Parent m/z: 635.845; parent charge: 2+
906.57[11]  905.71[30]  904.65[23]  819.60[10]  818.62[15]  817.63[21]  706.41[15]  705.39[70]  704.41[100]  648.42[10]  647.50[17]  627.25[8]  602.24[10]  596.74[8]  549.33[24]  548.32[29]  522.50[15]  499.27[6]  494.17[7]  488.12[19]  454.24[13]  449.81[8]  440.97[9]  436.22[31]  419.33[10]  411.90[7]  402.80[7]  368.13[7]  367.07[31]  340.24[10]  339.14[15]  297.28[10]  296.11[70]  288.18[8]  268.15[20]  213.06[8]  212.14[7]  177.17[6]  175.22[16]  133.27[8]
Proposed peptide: [Gln->pyro-Glu]-QLAASLGVEMLR (99%)
Intensity explained: 55%
Backbone bonds with an ion: 9 of 11
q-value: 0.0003
Protein's organism: Methylorubrum extorquens
Peak assignments: y1 (175.22), y2 (288.18), y3 (419.33), y4 (548.32), y5 (647.50), y6 (704.41), y7 (817.63), y8 (904.65), b3 (296.11), b4 (367.07), b5 (454.24), b5-H2O (436.22), a3 (268.15), a4 (339.14), b4 M+1 (368.13)

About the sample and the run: Sample organism: Methylorubrum extorquens PA1. Sample conditions: strain: PA1; material: bacterial cells. Protease used: trypsin. Tandem mass spectra were obtained on Orbitrap Fusion by means of HCD fragmentation. Fragment m/z values are accurate only to about 0.5.